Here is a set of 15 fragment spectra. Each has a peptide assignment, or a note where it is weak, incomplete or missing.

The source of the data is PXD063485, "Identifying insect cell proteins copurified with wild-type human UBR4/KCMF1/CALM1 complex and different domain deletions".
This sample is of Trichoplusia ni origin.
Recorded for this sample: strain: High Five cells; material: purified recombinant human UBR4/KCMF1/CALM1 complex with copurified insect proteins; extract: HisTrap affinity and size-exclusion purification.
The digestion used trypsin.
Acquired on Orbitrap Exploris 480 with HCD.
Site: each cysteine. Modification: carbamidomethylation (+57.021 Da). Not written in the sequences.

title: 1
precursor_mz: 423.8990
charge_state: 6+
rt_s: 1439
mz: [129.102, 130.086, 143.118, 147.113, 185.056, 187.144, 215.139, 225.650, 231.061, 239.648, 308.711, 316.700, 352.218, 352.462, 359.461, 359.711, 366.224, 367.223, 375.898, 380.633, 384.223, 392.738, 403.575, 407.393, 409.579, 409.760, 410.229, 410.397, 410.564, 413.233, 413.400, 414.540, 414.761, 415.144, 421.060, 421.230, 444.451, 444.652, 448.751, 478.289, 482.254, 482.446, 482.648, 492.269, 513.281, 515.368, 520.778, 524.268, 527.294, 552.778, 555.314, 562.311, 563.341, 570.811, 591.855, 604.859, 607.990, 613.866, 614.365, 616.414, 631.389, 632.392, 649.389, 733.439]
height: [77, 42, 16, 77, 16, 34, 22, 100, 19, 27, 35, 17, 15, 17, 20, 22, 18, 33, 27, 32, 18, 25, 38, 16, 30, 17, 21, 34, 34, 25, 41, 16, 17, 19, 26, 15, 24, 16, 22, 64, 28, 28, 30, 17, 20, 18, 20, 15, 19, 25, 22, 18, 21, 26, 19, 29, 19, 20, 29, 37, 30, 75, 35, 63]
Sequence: LRAHLARHVATAHGSGEGARPVM(+15.99)K 90%
Modified residues: oxidation on M23
Explained intensity: 40%
Organism: Trichoplusia ni
Peak identities: {"y1-H2O": 129.10, "y1-NH3": 130.09, "y1": 147.11, "b4²⁺": 239.65, "b9³⁺": 352.22, "b10³⁺": 375.90, "b11³⁺": 409.58, "b7²⁺": 409.76, "precursor-CH4SO⁶⁺": 413.23, "precursor-CH4SO⁶⁺ isotope": 413.40, "y12³⁺": 414.54, "precursor-NH3⁶⁺": 421.06, "precursor-NH3⁶⁺ isotope": 421.23, "b4": 478.29, "y10-CH4SO²⁺": 492.27, "y11-CH4SO²⁺": 520.78, "y10²⁺": 524.27, "y11²⁺": 552.78, "b10²⁺": 563.34, "b11-H2O²⁺": 604.86, "b18³⁺": 607.99, "b11²⁺": 613.87, "b11²⁺ isotope": 614.37, "b12²⁺": 649.39}

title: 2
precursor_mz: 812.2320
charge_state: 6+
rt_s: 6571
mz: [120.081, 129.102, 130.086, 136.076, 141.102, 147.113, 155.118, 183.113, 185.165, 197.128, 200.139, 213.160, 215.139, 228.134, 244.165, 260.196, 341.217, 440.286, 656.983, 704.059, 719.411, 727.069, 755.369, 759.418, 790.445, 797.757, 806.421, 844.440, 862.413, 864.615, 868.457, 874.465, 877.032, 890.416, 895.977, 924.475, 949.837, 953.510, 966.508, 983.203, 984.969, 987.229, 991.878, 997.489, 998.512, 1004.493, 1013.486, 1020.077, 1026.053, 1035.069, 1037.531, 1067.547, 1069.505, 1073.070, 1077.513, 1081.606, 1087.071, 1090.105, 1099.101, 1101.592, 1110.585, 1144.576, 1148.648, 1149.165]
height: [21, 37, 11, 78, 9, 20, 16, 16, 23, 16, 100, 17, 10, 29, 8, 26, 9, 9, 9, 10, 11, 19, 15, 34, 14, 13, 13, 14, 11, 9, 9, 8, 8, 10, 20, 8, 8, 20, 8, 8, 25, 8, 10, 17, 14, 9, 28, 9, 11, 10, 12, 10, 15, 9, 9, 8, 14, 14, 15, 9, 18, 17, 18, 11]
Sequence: no reliable match

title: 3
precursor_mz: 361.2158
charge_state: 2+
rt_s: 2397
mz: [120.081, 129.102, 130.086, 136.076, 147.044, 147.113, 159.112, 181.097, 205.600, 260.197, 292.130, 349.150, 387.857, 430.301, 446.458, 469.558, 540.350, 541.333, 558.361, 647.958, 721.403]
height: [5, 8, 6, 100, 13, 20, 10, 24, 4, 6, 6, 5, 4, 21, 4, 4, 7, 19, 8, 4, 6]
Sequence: AGYGLLK 65%
Peak identities: {"y1-H2O": 129.10, "y1-NH3": 130.09, "Imm-Y": 136.08, "y1": 147.11, "y2": 260.20, "b3": 292.13, "b4": 349.15, "y4": 430.30}

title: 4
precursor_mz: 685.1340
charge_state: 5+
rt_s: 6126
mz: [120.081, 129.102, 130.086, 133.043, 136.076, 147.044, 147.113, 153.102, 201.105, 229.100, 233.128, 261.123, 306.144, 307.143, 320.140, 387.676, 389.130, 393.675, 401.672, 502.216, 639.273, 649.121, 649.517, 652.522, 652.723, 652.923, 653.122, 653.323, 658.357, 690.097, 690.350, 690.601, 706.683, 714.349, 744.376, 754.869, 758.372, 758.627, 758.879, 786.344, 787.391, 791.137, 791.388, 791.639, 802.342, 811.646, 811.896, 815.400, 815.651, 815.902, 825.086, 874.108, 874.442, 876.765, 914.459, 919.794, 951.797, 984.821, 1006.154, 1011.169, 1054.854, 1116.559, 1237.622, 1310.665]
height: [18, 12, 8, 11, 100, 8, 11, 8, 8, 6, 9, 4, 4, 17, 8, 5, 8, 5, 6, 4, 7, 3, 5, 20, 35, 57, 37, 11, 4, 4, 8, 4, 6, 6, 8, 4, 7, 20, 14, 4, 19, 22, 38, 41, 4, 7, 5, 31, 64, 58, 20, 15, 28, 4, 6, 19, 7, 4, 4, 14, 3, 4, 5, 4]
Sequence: YPMCLHFLELLQHEAFRRECVSAQVCK 90%
Modified residues: only the fixed ones
Explained intensity: 52%
Organism: Trichoplusia ni
Peak identities: {"Imm-F": 120.08, "y1-H2O": 129.10, "y1-NH3": 130.09, "Imm-C(cam)": 133.04, "Imm-Y": 136.08, "y1": 147.11, "a2": 233.13, "b2": 261.12, "y2": 307.14, "PMC internal": 389.13, "b6²⁺": 401.67, "PMCL internal": 502.22, "PMCLH internal": 639.27, "y26⁵⁺": 652.52, "y26⁵⁺ isotope": 652.72, "y26⁵⁺ 2nd isotope": 652.92, "y26⁵⁺ 3rd isotope": 653.12, "y17³⁺": 706.68, "y18³⁺": 744.38, "PMCLHF internal": 786.34, "y19³⁺": 787.39, "b6": 802.34, "y20³⁺": 825.09, "y21³⁺": 874.11, "y21³⁺ isotope": 874.44, "y22³⁺": 919.79, "b24³⁺": 1006.15, "y21²⁺": 1310.67}

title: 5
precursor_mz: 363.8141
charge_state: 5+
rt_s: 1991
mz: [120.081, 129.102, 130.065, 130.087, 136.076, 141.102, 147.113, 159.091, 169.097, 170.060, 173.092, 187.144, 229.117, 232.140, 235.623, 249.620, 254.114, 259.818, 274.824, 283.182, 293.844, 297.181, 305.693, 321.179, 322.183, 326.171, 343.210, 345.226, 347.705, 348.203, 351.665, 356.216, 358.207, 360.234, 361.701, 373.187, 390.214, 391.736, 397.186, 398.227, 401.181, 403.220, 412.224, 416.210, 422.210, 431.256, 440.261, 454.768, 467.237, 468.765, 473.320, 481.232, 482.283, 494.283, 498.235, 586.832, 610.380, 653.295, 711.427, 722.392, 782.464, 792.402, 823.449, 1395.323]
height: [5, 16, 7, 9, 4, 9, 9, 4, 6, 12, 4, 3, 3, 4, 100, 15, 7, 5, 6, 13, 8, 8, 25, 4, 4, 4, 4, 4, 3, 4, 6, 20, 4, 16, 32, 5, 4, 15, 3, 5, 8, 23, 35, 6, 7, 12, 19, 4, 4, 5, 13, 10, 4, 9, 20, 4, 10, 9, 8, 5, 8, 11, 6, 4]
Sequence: (-17.03)-QAAVALRRSPASVRPPR 50%
Peak identities: {"b3": 254.11, "y8³⁺": 293.84, "y6-NH3²⁺": 347.71, "y6²⁺": 356.22, "y7²⁺": 391.74, "y8-H2O²⁺": 431.26, "y8²⁺": 440.26, "y6": 711.43, "y7": 782.46}

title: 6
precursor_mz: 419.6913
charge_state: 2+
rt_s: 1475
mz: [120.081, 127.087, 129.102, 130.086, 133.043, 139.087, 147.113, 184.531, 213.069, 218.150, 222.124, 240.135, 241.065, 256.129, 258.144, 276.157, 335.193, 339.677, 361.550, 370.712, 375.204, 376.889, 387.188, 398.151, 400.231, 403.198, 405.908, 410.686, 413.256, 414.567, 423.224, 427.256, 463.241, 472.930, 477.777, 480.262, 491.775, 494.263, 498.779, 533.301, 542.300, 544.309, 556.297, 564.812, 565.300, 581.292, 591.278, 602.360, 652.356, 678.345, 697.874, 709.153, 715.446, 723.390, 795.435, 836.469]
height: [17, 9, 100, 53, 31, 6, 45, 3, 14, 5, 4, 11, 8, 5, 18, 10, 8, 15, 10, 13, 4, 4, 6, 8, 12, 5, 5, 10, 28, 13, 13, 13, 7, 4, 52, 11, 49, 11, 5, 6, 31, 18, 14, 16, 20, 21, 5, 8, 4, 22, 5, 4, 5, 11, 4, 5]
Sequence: CPSAFEK 98%
Modified residues: only the fixed ones
Explained intensity: 46%
Organism: Trichoplusia ni
Peak identities: {"Imm-F": 120.08, "y1-H2O": 129.10, "y1-NH3": 130.09, "a1": 133.04, "y1": 147.11, "PSA internal": 256.13, "y2-H2O": 258.14, "y2": 276.16, "y6²⁺": 339.68, "b4-H2O": 398.15, "PSAF internal": 403.20, "precursor-H2O²⁺": 410.69, "y3": 423.22, "y4": 494.26, "y5": 581.29, "y6": 678.35}

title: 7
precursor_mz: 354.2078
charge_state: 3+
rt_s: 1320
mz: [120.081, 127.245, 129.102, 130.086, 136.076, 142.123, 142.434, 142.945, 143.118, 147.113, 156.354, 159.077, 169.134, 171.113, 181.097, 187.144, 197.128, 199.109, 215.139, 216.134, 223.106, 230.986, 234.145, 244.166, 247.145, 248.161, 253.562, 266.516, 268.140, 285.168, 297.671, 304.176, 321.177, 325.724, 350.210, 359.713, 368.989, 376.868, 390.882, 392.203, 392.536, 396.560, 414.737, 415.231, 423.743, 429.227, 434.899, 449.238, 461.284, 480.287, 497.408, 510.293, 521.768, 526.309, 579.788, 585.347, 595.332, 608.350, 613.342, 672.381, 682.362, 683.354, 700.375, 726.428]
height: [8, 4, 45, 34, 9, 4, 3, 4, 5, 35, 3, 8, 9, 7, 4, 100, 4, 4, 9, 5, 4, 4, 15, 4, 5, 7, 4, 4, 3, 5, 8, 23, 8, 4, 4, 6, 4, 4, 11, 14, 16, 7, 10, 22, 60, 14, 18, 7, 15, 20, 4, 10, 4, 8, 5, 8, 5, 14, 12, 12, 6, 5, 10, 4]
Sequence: TLQRLGASSK 95%
Modified residues: none
Explained intensity: 54%
Organism: Trichoplusia ni
Peak identities: {"y1-H2O": 129.10, "y1-NH3": 130.09, "LG-CO internal": 143.12, "y1": 147.11, "AS internal": 159.08, "LG internal": 171.11, "a2": 187.14, "b2-H2O": 197.13, "b2": 215.14, "y2-H2O": 216.13, "y2": 234.15, "QR internal": 285.17, "y3": 321.18, "y7²⁺": 359.71, "y8-H2O²⁺": 414.74, "y8-NH3²⁺": 415.23, "y8²⁺": 423.74, "y5": 449.24, "y9²⁺": 480.29}

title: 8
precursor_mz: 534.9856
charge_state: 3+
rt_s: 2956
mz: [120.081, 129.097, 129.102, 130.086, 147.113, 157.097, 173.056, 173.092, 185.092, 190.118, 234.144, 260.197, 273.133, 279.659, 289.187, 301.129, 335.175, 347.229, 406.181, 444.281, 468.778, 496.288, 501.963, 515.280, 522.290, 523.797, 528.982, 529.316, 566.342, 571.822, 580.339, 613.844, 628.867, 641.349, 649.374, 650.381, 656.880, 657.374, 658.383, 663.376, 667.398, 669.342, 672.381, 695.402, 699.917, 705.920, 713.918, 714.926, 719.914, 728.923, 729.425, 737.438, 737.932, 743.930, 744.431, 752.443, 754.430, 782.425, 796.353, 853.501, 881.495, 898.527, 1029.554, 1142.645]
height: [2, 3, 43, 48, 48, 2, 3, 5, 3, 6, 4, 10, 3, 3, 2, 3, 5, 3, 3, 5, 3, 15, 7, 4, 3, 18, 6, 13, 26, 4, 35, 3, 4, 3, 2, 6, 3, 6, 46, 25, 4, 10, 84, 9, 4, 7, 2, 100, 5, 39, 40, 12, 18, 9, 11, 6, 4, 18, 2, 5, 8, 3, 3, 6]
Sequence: VPSARRPPANLPSLK 95%
Modified residues: none
Explained intensity: 59%
Organism: Trichoplusia ni
Peak identities: {"y1-H2O": 129.10, "y1-NH3": 130.09, "y1": 147.11, "PS-CO internal": 157.10, "PS internal": 185.09, "y2": 260.20, "y3": 347.23, "y4": 444.28, "y9²⁺": 468.78, "y14³⁺": 501.96, "b10-NH3²⁺": 515.28, "b10²⁺": 523.80, "precursor-H2O³⁺": 528.98, "precursor-NH3³⁺": 529.32, "b11-NH3²⁺": 571.82, "b11²⁺": 580.34, "b12²⁺": 628.87, "b13-H2O²⁺": 663.38, "b6": 667.40, "b13²⁺": 672.38, "y13-NH3²⁺": 695.40, "b14-H2O²⁺": 719.91, "b14²⁺": 728.92, "b14²⁺ isotope": 729.43, "y14-NH3²⁺": 743.93, "y14-NH3²⁺ isotope": 744.43, "y14²⁺": 752.44, "b10-NH3": 1029.55, "b11-NH3": 1142.65}

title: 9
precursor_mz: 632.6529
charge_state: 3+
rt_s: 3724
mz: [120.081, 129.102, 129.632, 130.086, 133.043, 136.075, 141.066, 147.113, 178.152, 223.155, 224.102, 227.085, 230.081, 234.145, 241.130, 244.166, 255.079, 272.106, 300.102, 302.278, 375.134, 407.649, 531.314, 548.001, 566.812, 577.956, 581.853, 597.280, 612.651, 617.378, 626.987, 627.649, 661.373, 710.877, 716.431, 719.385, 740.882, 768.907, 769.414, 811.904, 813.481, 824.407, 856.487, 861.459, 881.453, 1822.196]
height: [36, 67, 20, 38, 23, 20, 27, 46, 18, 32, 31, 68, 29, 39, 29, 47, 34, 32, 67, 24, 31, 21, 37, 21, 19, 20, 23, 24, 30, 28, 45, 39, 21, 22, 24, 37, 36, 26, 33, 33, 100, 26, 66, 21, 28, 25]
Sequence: no reliable match

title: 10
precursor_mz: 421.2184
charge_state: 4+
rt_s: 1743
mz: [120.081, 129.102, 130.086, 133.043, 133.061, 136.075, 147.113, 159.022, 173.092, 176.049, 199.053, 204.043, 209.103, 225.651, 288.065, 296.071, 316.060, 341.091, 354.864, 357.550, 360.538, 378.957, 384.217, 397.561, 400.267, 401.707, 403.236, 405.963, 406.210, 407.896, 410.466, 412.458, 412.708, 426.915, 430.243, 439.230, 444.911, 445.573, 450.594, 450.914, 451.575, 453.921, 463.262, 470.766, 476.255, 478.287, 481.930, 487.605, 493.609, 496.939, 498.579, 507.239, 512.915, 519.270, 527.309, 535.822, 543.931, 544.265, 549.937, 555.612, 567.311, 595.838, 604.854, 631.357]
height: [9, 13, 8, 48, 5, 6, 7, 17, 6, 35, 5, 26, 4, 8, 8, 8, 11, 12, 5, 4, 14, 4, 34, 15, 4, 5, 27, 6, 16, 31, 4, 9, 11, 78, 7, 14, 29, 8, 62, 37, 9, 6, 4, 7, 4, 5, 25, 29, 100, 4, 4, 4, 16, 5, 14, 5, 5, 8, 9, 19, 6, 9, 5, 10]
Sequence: unidentified

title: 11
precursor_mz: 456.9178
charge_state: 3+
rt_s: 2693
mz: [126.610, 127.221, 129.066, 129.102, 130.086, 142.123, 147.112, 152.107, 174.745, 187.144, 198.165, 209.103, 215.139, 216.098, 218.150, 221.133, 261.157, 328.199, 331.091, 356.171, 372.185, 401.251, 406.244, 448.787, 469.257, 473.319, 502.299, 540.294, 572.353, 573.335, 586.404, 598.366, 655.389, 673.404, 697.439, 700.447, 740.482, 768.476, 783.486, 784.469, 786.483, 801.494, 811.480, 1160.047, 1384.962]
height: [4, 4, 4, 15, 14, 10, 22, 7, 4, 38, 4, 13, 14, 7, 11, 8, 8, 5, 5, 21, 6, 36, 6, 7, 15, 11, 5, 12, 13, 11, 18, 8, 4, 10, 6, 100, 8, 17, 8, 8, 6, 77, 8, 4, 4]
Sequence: AHFIAQQALQNK 99%
Modified residues: none
Explained intensity: 23%
Organism: Trichoplusia ni
Peak identities: {"y1-H2O": 129.10, "y1-NH3": 130.09, "y1": 147.11, "b2": 209.10, "y2": 261.16, "b3": 356.17, "y3-NH3": 372.19, "b4": 469.26, "y4": 502.30, "b5": 540.29, "y5": 573.34}

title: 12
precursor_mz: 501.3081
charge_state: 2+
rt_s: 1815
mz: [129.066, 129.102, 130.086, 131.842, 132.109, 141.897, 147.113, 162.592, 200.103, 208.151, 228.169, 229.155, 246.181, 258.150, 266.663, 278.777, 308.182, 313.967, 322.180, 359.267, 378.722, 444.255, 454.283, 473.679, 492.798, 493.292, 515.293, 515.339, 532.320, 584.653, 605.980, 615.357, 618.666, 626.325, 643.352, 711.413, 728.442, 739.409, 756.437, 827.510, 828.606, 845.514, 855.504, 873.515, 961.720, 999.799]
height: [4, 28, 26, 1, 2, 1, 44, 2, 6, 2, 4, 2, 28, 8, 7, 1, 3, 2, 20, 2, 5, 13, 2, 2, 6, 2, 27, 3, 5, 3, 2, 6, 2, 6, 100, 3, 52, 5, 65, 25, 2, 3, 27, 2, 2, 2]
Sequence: RSTVAQIVK 75% or RSTVAQLVK 15%
The I/L forms fit the peaks equally well.
Peak identities under the best match: {"y1-H2O": 129.10, "y1-NH3": 130.09, "y1": 147.11, "AQ internal": 200.10, "y2-H2O": 228.17, "y2-NH3": 229.16, "y2": 246.18, "b5²⁺": 258.15, "b6²⁺": 322.18, "y3": 359.27, "b7²⁺": 378.72, "b4": 444.26, "precursor-NH3²⁺": 492.80, "b5": 515.29, "a6": 615.36, "b6-NH3": 626.33, "b6": 643.35, "a7": 728.44, "b7-NH3": 739.41, "b7": 756.44, "a8": 827.51, "y8": 845.51, "b8": 855.50}

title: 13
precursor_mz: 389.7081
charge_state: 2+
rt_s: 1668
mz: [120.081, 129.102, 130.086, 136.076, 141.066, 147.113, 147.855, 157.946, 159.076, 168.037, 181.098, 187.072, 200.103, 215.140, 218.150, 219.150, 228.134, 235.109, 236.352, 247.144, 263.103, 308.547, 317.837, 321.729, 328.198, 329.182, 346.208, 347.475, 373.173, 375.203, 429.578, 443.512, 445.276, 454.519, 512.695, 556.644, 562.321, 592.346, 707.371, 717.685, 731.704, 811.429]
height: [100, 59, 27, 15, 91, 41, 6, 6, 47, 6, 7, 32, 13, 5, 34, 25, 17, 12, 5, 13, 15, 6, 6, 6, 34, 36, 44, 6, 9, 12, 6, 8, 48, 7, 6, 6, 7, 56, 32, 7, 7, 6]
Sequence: ADFVQAK 99%
Modified residues: none
Explained intensity: 75%
Organism: Trichoplusia ni
Peak identities: {"Imm-F": 120.08, "y1-H2O": 129.10, "y1-NH3": 130.09, "y1": 147.11, "a2": 159.08, "b2": 187.07, "QA internal": 200.10, "y2": 218.15, "FV-CO internal": 219.15, "VQ internal": 228.13, "DF-CO internal": 235.11, "FV internal": 247.14, "DF internal": 263.10, "y3-H2O": 328.20, "y3-NH3": 329.18, "y3": 346.21, "FVQ internal": 375.20, "y4": 445.28, "y5": 592.35, "y6": 707.37}

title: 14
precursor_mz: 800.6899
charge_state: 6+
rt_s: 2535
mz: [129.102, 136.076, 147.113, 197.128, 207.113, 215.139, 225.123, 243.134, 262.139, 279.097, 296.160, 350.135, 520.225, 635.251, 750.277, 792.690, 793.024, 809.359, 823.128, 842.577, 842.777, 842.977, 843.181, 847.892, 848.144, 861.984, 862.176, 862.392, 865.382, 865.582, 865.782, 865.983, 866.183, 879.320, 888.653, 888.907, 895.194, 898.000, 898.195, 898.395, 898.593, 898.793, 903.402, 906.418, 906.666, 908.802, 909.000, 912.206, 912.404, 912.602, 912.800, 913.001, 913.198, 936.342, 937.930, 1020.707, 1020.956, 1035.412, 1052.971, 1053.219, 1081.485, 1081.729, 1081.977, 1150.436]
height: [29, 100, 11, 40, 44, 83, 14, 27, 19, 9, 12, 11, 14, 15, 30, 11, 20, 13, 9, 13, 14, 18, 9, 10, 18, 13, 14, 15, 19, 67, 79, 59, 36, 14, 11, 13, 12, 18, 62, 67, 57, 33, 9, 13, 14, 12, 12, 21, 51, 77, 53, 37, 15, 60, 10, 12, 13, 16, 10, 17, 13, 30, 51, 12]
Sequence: unknown

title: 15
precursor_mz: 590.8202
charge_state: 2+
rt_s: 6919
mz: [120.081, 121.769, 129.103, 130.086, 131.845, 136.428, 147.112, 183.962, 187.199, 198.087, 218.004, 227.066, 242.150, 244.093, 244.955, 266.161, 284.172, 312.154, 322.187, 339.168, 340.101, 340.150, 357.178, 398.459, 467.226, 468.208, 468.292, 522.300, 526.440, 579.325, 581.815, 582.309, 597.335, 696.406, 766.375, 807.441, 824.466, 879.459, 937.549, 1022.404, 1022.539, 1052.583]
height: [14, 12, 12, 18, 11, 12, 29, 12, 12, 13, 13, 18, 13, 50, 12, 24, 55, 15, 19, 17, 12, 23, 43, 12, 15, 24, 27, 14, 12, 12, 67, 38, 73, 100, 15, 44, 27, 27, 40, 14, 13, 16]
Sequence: none found